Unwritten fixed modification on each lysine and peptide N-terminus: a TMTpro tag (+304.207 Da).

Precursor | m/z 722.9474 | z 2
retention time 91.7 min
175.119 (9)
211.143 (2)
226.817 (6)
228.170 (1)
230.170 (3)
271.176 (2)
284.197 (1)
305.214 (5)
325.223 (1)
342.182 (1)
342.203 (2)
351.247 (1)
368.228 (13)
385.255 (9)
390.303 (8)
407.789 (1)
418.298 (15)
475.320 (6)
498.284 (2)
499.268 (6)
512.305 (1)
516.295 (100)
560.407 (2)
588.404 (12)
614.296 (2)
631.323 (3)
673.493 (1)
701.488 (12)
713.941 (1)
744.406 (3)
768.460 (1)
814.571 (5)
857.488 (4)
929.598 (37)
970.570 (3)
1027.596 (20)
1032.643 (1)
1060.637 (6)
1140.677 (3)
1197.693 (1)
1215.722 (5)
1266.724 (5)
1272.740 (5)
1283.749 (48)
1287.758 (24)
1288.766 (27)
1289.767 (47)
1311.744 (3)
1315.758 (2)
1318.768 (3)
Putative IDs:
  IGLLLDMPLR	very strong, 99%
Mass error: -0.4 ppm
Share of listed intensity explained: 61%
Neutral mass: 1443.880 Da
Fragment assignments: 175.119: y1, 385.255: y3, 516.295: y4, 631.323: y5, 744.406: y6, 857.488: y7, 970.570: y8, 1027.596: y9, 418.298: b1, 475.320: b2, 588.404: b3, 701.488: b4, 814.571: b5, 929.598: b6, 1060.637: b7, 271.176: y2-NH3, 368.228: y3-NH3, 498.284: y4-H2O, 499.268: y4-NH3, 614.296: y5-NH3, 390.303: a1, 560.407: a3, 673.493: a4, 1032.643: a7, 713.941: prec-H2O++, 211.143: int. PL, 284.197: int. GLL, 342.182: int. MPL, 342.203: int. LLD, 305.214: cleaved tag

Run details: The enzyme used for digestion was trypsin. What were the spectra measured on? Orbitrap Fusion Lumos.